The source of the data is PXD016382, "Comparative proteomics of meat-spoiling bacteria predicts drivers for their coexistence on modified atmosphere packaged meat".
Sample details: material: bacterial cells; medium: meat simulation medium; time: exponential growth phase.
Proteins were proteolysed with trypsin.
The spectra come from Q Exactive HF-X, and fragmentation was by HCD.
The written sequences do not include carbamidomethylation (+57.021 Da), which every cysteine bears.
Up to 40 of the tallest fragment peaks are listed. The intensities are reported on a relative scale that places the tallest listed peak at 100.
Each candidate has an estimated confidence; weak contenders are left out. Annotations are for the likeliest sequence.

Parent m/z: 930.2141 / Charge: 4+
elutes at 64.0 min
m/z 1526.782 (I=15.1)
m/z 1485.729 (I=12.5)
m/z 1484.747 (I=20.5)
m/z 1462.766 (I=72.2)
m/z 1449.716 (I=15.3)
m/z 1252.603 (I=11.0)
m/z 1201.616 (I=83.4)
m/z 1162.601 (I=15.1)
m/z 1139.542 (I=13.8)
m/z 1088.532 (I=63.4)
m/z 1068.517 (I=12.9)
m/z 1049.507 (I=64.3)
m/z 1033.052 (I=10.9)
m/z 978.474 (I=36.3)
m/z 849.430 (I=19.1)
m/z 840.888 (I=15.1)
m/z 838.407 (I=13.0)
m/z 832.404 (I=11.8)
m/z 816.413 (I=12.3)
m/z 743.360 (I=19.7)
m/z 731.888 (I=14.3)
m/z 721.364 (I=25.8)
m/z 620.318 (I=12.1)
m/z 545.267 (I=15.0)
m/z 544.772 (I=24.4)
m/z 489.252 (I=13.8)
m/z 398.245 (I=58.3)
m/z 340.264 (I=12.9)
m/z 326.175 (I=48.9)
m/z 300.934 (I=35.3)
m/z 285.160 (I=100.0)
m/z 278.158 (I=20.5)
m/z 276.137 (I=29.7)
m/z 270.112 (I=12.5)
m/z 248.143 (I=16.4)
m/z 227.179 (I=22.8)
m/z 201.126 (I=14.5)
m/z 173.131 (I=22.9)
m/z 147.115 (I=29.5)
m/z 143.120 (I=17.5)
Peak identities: 147.12 (y1); 278.16 (y2); 326.18 (b6-18(2+)); 544.77 (b10(2+)); 620.32 (y5); 721.36 (y6); 816.41 (b7); 832.40 (y7-17); 849.43 (y7); 978.47 (y8); 1049.51 (y9); 1088.53 (b10); 1162.60 (y10); 1201.62 (b11); 1449.72 (y13); 1526.78 (b14)
Best candidate: VGDLHFFSGQIPLDPQTGEMVGETIAEQTDQVMK (fairly confident, 90%)
Calculated monoisotopic mass: 3716.7702 Da; Matched intensity: 46%; Measured neutral mass: 3716.827 Da; Stretches of unproven order: V1-F7, S8-Q10, P12-D14, P15-V21, G22-T24, D30-V32